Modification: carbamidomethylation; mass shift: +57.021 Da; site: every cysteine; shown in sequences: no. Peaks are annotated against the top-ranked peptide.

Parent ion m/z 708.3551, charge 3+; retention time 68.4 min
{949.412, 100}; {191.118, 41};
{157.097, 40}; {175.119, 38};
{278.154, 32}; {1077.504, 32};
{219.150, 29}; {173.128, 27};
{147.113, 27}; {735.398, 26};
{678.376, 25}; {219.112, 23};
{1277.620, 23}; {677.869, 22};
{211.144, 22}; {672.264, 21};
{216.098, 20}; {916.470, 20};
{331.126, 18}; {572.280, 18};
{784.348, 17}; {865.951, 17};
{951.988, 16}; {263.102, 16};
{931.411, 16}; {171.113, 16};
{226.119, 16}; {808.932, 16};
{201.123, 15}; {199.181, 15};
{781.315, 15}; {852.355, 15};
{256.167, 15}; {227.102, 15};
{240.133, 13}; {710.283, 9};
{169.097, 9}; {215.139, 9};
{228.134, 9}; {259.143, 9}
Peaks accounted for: {"147.113": "y1", "278.154": "y2", "710.283": "y6", "781.315": "y7", "852.355": "y8", "949.412": "y9", "1077.504": "y10", "1277.620": "y12", "157.097": "b2", "256.167": "b3", "865.951": "b18^2", "931.411": "y9-18", "216.098": "internal TGG", "228.134": "internal GGI", "240.133": "internal PAA", "331.126": "internal DTGG"}
Best hit: GVVFDTGGISIKPAAGMEDMK (confidence 99%)
Molecular formula: C92H151N23O30S2
Calculated monoisotopic mass: 2122.0439 Da
Precursor mass error: -0.2 ppm
Explained intensity: 46%

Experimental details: The analysed material came from Hyphomicrobium sp. MC8b. The sample: strain: MC8b; material: cells; medium: mineral minimal medium; time: exponential phase; genome: PRJEB40967. Digestion of the proteins employed trypsin. Analysis was carried out on Q Exactive HF.